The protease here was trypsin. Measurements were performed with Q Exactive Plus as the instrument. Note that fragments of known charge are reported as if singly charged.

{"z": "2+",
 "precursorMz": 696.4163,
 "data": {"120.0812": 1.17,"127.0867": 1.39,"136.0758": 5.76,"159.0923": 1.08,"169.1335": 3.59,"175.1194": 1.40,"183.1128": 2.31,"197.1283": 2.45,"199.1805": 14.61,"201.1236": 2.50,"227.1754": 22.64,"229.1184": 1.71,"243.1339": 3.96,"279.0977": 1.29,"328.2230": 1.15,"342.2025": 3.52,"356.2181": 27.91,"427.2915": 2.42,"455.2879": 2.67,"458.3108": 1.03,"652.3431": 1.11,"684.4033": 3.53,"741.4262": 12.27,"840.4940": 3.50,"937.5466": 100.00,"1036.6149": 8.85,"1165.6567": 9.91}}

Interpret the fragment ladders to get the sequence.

Precursor m/z = 696.4163, charge = 2+, neutral mass = 1390.818 Da.

For the y series, read from the C-terminus and start from water plus a proton (19.018):
y1 175.1194: +156.1016 = R
y 458.3108: +283.1914 = a gap, not read here
y 684.4033: +226.0925 = a gap that may be E + P (this step gives no order)
y 741.4262: +57.0229 = G
y 840.4940: +99.0678 = V
y 937.5466: +97.0526 = P
y 1036.6149: +99.0683 = V
y 1165.6567: +129.0418 = E
The gap from the last y ion to the whole peptide (MH+) is 226.17, which corresponds to perhaps L/I + L/I

The b series goes from the N-terminus, and its starting value is a proton (1.007):
b2 227.1754: +226.1681 = perhaps L/I + L/I
b3 356.2181: +129.0427 = E
b4 455.2879: +99.0698 = V

That gives <gap 226.1681>EVPVG<gap 226.0925><gap 283.1914>R; these steps do not settle the rest.

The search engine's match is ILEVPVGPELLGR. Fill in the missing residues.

226.1681 = IL (calculated 226.168)
226.0925 = PE (calculated 226.095)
283.1914 = LLG (calculated 283.190)
Whole peptide: calculated 1390.818 Da, measured 1390.818.

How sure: 99%
Annotated peaks: 937.5466 = y9 | 356.2181 = b3 | 227.1754 = b2 | 199.1805 = a2 | 741.4262 = y7 | 1165.6567 = y11 | 1036.6149 = y10 | 243.1339 = int LE | 169.1335 = int VP-28 | 684.4033 = y6 | 342.2025 = int LEV | 840.4940 = y8 | 455.2879 = b4 | 201.1236 = int EV-28 | 197.1283 = int VP | 427.2915 = a4 | 229.1184 = int EV | 175.1194 = y1 | 328.2230 = a3 | 458.3108 = y4